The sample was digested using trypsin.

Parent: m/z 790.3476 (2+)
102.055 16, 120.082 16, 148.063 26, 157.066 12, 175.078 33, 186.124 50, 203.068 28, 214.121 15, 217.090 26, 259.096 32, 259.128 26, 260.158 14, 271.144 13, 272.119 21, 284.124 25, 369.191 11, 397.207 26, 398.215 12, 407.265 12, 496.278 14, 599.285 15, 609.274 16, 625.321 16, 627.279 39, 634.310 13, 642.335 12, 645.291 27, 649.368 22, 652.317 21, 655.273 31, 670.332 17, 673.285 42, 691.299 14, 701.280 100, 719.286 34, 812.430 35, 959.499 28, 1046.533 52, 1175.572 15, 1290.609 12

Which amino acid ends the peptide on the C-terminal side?
Lysine, written K.

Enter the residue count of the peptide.
A total of 13 residues.

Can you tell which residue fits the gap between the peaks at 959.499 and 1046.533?
Difference 87.034, in line with serine (S) (residue mass 87.032).

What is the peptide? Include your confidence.
DSSDESFYNQFLK (confidence 99%)

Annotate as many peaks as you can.
102.055 = immonium E, 120.082 = immonium F, 203.068 = b2, 407.265 = y3, 649.368 = y5, 812.430 = y6, 959.499 = y7, 1046.533 = y8, 1175.572 = y9, 1290.609 = y10

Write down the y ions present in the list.
y3, y5, y6, y7, y8, y9 and y10.

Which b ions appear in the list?
b2.

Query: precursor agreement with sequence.
The error is -2.0 ppm, given a calculated m/z of 790.3492.